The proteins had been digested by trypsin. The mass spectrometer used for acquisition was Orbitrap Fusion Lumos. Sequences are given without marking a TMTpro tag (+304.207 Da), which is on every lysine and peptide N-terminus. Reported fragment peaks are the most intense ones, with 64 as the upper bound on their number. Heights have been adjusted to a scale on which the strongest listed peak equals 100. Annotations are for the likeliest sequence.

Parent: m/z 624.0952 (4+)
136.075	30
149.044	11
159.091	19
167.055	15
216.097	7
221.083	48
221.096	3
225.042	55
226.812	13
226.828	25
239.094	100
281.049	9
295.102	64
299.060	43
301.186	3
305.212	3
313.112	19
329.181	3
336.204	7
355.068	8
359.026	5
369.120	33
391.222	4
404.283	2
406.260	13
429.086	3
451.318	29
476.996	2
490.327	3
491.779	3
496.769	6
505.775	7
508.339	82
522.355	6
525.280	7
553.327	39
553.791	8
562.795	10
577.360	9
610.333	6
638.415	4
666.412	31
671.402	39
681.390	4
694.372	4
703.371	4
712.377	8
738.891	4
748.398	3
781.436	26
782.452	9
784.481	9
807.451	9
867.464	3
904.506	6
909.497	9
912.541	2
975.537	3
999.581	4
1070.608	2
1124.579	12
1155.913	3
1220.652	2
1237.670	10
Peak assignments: imm. Y 136.075; imm. W 159.091; internal TGG 216.097; tag ion 305.212; internal TGGL 329.181; y3^2 336.204; b1 406.260; y1 451.318; y2-H2O 490.327; y7-NH3^2 491.779; y2 508.339; b2 553.327; a3 638.415; b3 666.412; y3 671.402; b4 781.436; y4 784.481; b5 909.497; y6 912.541; y7 999.581; y8 1070.608; b8 1124.579; b9-NH3 1220.652; b9 1237.670
Plausible peptides:
1. TFLDQTGGLWASGALYGK 0.99
Molecular formula: C103[13C]14H179N23[15N]4O32; Bond coverage: 14 of 17